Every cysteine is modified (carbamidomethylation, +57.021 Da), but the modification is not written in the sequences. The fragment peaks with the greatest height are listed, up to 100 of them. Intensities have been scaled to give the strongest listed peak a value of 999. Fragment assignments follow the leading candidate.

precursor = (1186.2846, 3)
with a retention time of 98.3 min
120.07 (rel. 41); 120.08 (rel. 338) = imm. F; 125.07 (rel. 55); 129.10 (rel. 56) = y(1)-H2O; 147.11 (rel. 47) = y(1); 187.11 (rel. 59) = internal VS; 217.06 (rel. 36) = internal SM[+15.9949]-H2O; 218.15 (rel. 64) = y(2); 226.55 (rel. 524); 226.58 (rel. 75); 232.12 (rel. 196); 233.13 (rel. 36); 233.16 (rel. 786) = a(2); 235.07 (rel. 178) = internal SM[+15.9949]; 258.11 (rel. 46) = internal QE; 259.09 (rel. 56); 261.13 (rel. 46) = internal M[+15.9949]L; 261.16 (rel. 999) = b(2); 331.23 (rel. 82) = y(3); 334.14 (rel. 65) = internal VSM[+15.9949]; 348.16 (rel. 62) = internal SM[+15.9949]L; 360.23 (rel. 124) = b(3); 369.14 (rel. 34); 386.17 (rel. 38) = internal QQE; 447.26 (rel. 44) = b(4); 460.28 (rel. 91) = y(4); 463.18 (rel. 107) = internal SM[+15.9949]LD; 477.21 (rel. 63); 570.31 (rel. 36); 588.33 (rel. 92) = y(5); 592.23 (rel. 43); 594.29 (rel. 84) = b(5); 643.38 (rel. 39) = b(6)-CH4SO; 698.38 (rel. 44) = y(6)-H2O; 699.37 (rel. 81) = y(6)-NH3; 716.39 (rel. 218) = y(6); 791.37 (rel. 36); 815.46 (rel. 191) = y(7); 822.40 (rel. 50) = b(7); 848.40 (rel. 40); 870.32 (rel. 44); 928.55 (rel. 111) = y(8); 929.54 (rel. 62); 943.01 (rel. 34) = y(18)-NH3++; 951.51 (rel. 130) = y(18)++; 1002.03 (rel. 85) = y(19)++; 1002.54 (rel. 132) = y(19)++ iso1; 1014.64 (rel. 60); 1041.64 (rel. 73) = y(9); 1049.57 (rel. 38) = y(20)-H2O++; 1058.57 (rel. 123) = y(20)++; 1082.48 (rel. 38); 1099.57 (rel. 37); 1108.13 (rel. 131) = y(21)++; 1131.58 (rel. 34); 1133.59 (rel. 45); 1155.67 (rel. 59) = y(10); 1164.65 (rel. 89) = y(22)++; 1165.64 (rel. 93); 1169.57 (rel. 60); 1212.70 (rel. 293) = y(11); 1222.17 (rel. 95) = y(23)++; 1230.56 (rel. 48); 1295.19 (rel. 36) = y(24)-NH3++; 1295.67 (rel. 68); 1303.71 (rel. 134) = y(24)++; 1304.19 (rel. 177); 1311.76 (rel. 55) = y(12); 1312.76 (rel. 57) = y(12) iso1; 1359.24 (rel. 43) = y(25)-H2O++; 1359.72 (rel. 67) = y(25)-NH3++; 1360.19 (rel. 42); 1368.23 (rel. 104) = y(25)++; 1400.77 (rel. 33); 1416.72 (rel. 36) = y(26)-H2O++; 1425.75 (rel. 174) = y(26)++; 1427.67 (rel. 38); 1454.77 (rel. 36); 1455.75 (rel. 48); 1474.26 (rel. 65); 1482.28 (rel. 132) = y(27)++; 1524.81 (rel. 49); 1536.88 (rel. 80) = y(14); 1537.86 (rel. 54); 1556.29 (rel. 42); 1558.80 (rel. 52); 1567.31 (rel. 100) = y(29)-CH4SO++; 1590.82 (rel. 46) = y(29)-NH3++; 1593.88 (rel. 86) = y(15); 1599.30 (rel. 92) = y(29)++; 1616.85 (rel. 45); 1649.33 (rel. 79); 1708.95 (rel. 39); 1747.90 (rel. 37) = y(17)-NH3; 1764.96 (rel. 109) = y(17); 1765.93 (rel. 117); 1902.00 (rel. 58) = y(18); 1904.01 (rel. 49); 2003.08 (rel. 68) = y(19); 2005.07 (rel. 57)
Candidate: FLVSM[+15.9949]LDEYDIVITHGNGPQVGNLLVQQELAK (99%)
Modifications: oxidation on M5
Formula: C159H254N40O50S
Monoisotopic mass: 3555.8283 Da
Precursor error: +1.0 ppm
Matched intensity: 71%
Backbone bonds with an ion: 28 of 31
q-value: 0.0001
Source protein: Carbamate kinase (Ferpe_2062, H9UF15)
Protein's organism: Fervidobacterium pennivorans
Neutral mass: 3555.832 Da

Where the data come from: The sample was prepared from Fervidobacterium pennivorans DSM 9078. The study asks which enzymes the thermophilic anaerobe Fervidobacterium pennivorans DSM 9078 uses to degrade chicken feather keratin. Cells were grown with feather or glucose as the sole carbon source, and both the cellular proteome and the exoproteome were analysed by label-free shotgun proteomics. Conditions of this sample: strain: DSM 9078; genome: CP003260. Digestion was done with trypsin. Acquisition instrument: Orbitrap Exploris 480.